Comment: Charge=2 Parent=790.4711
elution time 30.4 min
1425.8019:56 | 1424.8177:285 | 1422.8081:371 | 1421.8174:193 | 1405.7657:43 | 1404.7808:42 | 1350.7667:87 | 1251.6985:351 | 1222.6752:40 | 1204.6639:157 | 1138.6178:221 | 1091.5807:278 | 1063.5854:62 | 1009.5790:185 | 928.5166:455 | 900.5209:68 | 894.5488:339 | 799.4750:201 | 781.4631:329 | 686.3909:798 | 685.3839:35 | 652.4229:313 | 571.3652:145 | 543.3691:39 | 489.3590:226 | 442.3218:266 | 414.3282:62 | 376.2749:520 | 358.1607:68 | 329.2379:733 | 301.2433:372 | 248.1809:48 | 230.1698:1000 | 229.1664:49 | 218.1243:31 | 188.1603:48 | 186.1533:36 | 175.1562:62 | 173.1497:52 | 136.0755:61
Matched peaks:
* 136.08 = immonium Y
* 230.17 = tag ion
* 301.24 = a1
* 329.24 = b1
* 358.16 = internal IED
* 376.27 = y1
* 414.33 = a2
* 442.32 = b2
* 489.36 = y2
* 543.37 = a3
* 571.37 = b3
* 652.42 = y3
* 686.39 = b4
* 781.46 = y4
* 799.48 = b5
* 894.55 = y5
* 900.52 = a6
* 928.52 = b6
* 1009.58 = y6
* 1063.59 = a7
* 1091.58 = b7
* 1138.62 = y7
* 1204.66 = b8
* 1251.70 = y8
Ranking:
- (tmt)-VIEDIEYLK(tmt) (prob. 0.99)
Modifications: a TMT 6/10/11-plex tag on the N-terminus and a TMT 6/10/11-plex tag on K9; Formula: C68[13C]8H124N12[15N]2O21; Calculated mass: 1578.9275 Da; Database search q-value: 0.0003; Observed mass: 1578.928 Da; Residues whose order the peaks leave open: none

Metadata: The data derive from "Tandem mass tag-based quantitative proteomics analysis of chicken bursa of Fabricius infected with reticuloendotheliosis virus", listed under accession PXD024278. Sample origin: Gallus gallus. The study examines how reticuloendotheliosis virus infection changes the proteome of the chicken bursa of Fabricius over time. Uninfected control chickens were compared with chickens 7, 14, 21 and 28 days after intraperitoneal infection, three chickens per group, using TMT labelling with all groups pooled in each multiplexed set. Proteins were cut into peptides with trypsin. For these measurements the instrument was Q Exactive Plus and fragmentation was done by HCD.